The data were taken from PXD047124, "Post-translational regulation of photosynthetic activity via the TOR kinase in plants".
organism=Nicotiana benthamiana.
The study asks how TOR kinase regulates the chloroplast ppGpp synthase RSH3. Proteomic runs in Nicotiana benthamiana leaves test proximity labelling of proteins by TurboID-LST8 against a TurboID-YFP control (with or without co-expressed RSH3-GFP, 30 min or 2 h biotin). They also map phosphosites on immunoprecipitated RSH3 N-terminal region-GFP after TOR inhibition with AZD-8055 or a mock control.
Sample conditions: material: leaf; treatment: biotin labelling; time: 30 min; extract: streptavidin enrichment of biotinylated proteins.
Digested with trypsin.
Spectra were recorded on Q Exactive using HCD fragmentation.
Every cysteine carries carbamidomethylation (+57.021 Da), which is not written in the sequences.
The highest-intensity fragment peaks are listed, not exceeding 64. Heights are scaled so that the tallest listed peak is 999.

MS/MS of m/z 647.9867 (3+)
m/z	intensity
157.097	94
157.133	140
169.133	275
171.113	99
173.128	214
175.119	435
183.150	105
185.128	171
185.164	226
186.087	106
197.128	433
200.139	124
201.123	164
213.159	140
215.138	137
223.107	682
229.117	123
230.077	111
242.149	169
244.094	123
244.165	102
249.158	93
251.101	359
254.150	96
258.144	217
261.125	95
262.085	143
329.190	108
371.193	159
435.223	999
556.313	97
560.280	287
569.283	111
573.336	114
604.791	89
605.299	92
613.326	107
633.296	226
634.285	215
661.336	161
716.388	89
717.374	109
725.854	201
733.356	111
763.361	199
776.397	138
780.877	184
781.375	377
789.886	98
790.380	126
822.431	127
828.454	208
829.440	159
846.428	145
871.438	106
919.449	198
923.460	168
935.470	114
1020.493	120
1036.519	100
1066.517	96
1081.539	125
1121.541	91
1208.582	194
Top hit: SYIQELSTTGVSDEERK (0.99)
Chemical formula: C81H132N22O33 | Precursor error: +2.9 ppm | Intensity explained: 30% | Bonds covered: 9 of 16 | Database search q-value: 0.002 | Protein match: Selenoprotein O (LOC104247416, A0A1U7YIG4) | Residues: 537-553 | Neutral mass: 1940.938 Da | Stretches of unproven order: S1-Y2, G10-V11, S12-K17
What each peak is: 763.361 -> y6, 919.449 -> y8, 1020.493 -> y9, 1121.541 -> y10, 1208.582 -> y11, 604.791 -> y11++, 661.336 -> y12++, 725.854 -> y13++, 789.886 -> y14++, 846.428 -> y15++, 251.101 -> b2, 780.877 -> y14-H2O++, 781.375 -> y14-NH3++, 223.107 -> a2, 258.144 -> int TGV, 371.193 -> int IQE